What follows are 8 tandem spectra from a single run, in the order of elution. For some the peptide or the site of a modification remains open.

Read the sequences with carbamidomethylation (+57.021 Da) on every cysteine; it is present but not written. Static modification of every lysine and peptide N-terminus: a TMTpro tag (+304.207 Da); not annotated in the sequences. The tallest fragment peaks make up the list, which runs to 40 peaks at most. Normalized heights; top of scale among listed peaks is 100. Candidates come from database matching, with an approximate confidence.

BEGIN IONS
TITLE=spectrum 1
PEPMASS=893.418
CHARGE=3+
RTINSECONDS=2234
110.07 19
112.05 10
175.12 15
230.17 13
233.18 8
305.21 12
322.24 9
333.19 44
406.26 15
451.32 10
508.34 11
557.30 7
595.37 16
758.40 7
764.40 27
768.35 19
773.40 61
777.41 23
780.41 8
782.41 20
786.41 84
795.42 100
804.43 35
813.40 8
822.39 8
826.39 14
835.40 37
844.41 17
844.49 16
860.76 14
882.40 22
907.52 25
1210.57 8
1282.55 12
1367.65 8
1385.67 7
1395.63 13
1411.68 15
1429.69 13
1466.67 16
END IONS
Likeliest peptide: TCSDGGPSSELAHS(+79.97)PTNSGK as its M+1 isotope, confident, 99%
Elemental formula: C94[13C]14H176N27[15N]4O43PS | Calculated monoisotopic mass: 2676.2348 Da | Explained intensity: 25% | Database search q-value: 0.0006 | Protein's organism: Homo sapiens
Annotated peaks:
  110.07 immonium H
  305.21 intact tag
  406.26 b1
  451.32 y1
  508.34 y2
  557.30 y8-H3PO4^2+
  595.37 y3
  768.35 b4
  882.40 b6
  907.52 y6
  1282.55 b10
  1367.65 a11
  1395.63 b11
  1466.67 b12

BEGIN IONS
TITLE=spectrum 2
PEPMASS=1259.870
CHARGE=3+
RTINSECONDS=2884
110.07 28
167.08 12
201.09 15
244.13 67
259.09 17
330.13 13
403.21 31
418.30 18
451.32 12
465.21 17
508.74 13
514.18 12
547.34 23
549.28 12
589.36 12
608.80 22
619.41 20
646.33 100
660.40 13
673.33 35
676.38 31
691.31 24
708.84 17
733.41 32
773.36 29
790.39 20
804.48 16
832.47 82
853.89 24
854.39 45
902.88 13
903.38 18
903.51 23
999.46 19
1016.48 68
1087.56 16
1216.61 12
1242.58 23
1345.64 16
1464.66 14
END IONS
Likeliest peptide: LEEGVAS(+79.97)DEEAEEAQPGSGPS(+79.97)PEPEGSPPAHPQ as its M+2 isotope, fairly confident, 85%; or LEEGVAS(+79.97)DEEAEEAQPGS(+79.97)GPSPEPEGSPPAHPQ as its M+2 isotope, doubtful, 15%
Same sequence; the site is what is uncertain.
Elemental formula: C146[13C]7H234N38[15N]2O67P2 | Calculated monoisotopic mass: 3774.5784 Da | Explained intensity: 80% | Protein's organism: Homo sapiens
Annotated peaks under the best match:
  110.07 immonium H
  201.09 internal EA
  244.13 y2
  259.09 internal EE
  330.13 internal EEA
  403.21 internal PPAH
  418.30 b1
  508.74 y10^2+
  547.34 b2
  549.28 y5
  646.33 y6
  676.38 b3
  733.41 b4
  773.36 y8-NH3
  790.39 y8
  804.48 a5
  832.47 b5
  853.89 y18-H3PO4^2+
  854.39 y18-H3PO4^2+ M+1
  902.88 y18^2+
  903.38 y18^2+ M+1
  903.51 b6
  999.46 y10-NH3
  1016.48 y10
  1087.56 b8-H3PO4
  1216.61 b9-H3PO4
  1242.58 y12
  1345.64 b10-H3PO4

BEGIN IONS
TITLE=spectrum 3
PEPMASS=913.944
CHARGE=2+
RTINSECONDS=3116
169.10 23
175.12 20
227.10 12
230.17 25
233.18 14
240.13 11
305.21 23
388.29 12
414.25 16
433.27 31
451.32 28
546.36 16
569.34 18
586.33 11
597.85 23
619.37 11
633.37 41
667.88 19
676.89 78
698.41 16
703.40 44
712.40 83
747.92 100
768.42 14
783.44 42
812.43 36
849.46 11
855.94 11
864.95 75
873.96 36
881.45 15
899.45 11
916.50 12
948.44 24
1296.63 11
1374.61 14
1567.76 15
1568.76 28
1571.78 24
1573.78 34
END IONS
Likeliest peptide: QLWDS(+79.97)PETAPAAR as its M+1 isotope, fairly confident, 90%
Elemental formula: C71[13C]7H122N19[15N]2O27P | Calculated monoisotopic mass: 1824.8732 Da | Explained intensity: 17% | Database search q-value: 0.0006 | Protein's organism: Homo sapiens
Annotated peaks:
  175.12 y1
  305.21 intact tag
  414.25 y4
  433.27 b1
  546.36 b2
  586.33 y6
  812.43 y8
  881.45 y9-H3PO4
  916.50 b5-H3PO4

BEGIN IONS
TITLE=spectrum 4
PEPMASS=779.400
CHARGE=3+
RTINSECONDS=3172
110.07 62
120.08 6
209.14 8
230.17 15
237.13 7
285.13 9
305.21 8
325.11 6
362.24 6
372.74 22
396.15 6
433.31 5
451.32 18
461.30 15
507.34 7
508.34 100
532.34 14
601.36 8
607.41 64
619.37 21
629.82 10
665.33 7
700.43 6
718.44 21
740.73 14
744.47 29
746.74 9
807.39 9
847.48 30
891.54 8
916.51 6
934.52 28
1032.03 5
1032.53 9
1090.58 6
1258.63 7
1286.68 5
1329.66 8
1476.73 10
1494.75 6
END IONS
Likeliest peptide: GVASVESSS(+79.97)GEAFHVGK, leaning, 70%; or GVASVESS(+79.97)SGEAFHVGK, doubtful, 25%
Same sequence; the site is what is uncertain.
Protein's organism: Bos taurus
Annotated peaks under the best match:
  110.07 immonium H
  120.08 immonium F
  209.14 internal HV-CO
  237.13 internal HV
  285.13 internal FH
  305.21 intact tag
  362.24 b1
  372.74 y4^2+
  433.31 a2
  451.32 y1
  461.30 b2
  508.34 y2
  532.34 b3
  601.36 b4-H2O
  607.41 y3
  619.37 b4
  700.43 b5-H2O
  718.44 b5
  744.47 y4
  746.74 p-H3PO4^3+
  847.48 b6
  891.54 y5
  916.51 b7-H2O
  934.52 b7
  1090.58 b9-H3PO4
  1494.75 b13-H3PO4

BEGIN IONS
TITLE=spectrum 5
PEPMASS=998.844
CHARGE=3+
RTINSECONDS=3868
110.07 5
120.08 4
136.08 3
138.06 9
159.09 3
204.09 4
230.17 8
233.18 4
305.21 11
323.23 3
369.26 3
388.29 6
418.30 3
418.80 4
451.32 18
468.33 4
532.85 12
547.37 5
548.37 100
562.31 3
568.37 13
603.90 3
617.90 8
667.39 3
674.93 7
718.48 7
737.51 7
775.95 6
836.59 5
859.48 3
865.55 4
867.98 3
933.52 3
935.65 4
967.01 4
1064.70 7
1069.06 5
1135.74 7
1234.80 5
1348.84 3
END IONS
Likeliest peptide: KVVEAVNSDS(+79.97)DS(+79.97)EFGIPK as its M+1 isotope, fairly confident, 90%; or KVVEAVNS(+79.97)DSDS(+79.97)EFGIPK as its M+1 isotope, doubtful, 5%
Same sequence; the site is what is uncertain.
Elemental formula: C107[13C]21H210N24[15N]6O46P2 | Calculated monoisotopic mass: 2992.5017 Da | Explained intensity: 76% | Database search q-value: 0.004 | Protein's organism: Homo sapiens
Annotated peaks under the best match:
  120.08 immonium F
  305.21 intact tag
  369.26 b1^2+
  418.80 b2^2+
  451.32 y1
  468.33 b3^2+
  532.85 b4^2+
  548.37 y2
  568.37 b5^2+
  617.90 b6^2+
  674.93 b7^2+
  718.48 y4
  737.51 b1
  775.95 b9^2+
  836.59 b2
  865.55 y5
  867.98 b11-H3PO4^2+
  935.65 b3
  1064.70 b4
  1135.74 b5
  1234.80 b6
  1348.84 b7

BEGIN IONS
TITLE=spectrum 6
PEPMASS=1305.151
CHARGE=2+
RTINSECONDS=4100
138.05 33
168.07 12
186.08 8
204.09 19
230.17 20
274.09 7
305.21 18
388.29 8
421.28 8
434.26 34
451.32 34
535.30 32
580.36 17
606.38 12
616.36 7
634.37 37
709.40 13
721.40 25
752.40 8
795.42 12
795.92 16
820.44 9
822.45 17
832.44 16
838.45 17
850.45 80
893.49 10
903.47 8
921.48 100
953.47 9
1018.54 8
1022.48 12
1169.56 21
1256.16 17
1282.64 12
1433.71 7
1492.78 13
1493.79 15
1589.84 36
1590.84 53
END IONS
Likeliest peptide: ETVSEAPPLLFS(+79.97)DEEEK as its M+1 isotope, confident, 99%
Elemental formula: C100[13C]14H181N20[15N]4O42P | Calculated monoisotopic mass: 2607.2854 Da | Explained intensity: 82% | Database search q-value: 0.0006
Annotated peaks:
  305.21 intact tag
  421.28 internal PPLL
  434.26 b1
  451.32 y1
  535.30 b2
  580.36 y2
  606.38 a3
  616.36 b3-H2O
  634.37 b3
  709.40 y3
  721.40 b4
  795.42 y11-H3PO4^2+
  795.92 y11-H3PO4^2+ M+1
  820.44 y4-H2O
  822.45 a5
  832.44 b5-H2O
  838.45 y4
  850.45 b5
  893.49 a6
  903.47 b6-H2O
  921.48 b6
  953.47 y5
  1018.54 b7
  1169.56 y7-H3PO4
  1282.64 y8-H3PO4
  1492.78 y10-H3PO4
  1493.79 y10-H3PO4 M+1
  1589.84 y11-H3PO4
  1590.84 y11-H3PO4 M+1

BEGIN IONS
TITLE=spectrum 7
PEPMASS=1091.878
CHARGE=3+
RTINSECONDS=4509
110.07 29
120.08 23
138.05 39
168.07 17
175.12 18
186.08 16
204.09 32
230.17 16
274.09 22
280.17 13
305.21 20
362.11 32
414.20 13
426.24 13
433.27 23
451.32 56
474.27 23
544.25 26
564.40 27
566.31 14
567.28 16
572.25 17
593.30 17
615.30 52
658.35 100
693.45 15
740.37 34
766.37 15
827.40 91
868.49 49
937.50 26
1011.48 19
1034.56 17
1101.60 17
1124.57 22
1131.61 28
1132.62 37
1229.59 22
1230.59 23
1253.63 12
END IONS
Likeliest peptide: QCFSPSLQSFVSSNGLPPS(+79.97)PIPSPTTR as its M+1 isotope, fairly confident, 85%; or QCFSPSLQSFVSSN(+0.98)GLPPS(+79.97)PIPSPTTR, doubtful, 10%
Deamidation and a 13C precursor both add about 1 Da.
Elemental formula: C135[13C]7H224N35[15N]2O47PS | Calculated monoisotopic mass: 3271.5909 Da | Explained intensity: 65% | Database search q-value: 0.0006 | Protein's organism: Homo sapiens
Annotated peaks under the best match:
  120.08 immonium F
  175.12 y1
  305.21 intact tag
  362.11 internal PPS(+79.97)
  426.24 y8-NH3^2+
  433.27 b1
  474.27 y4
  566.31 y11-H3PO4^2+
  572.25 internal PPS(+79.97)PI
  593.30 b2
  615.30 y11^2+
  658.35 y6
  740.37 b3
  827.40 b4
  868.49 y8
  937.50 y9-H3PO4
  1011.48 b6
  1034.56 y10-H3PO4
  1124.57 b7
  1131.61 y11-H3PO4
  1132.62 y11-H3PO4 M+1
  1229.59 y11
  1230.59 y11 M+1

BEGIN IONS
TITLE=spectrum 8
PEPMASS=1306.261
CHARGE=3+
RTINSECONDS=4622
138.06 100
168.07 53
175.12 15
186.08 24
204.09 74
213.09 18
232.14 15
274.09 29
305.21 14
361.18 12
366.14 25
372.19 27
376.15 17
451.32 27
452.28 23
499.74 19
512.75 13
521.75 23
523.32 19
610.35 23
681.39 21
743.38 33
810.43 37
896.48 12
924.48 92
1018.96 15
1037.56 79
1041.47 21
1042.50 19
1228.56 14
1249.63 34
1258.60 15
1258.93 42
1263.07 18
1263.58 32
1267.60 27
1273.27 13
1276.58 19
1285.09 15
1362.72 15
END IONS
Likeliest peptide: FASAENIPDLPYDYSSSLESVADETS(+79.97)PEREGR as its M+1 isotope, leaning, 75%; or FASAENIPDLPYDYSSSLESVADET(+79.97)SPEREGR as its M+1 isotope, doubtful, 10%; or something else, doubtful, 15%
Same sequence; the site is what is uncertain.
Protein's organism: Homo sapiens
Annotated peaks under the best match:
  175.12 y1
  213.09 internal PD
  232.14 y2
  305.21 intact tag
  361.18 y3
  372.19 y6^2+
  376.15 internal PYD
  452.28 b1
  521.75 y9-H3PO4^2+
  523.32 b2
  610.35 b3
  681.39 b4
  743.38 y6
  810.43 b5
  896.48 a6
  924.48 b6
  1037.56 b7
  1042.50 y9-H3PO4
  1228.56 y11-H3PO4
  1249.63 b9
  1273.27 p-H3PO4^3+
  1285.09 y23-H3PO4^2+
  1362.72 b10

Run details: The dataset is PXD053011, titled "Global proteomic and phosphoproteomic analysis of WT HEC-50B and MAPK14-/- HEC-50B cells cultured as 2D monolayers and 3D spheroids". Sample species: Homo sapiens. Proteolysis: trypsin. Precursors were fragmented using HCD; instrument: Orbitrap Exploris 480.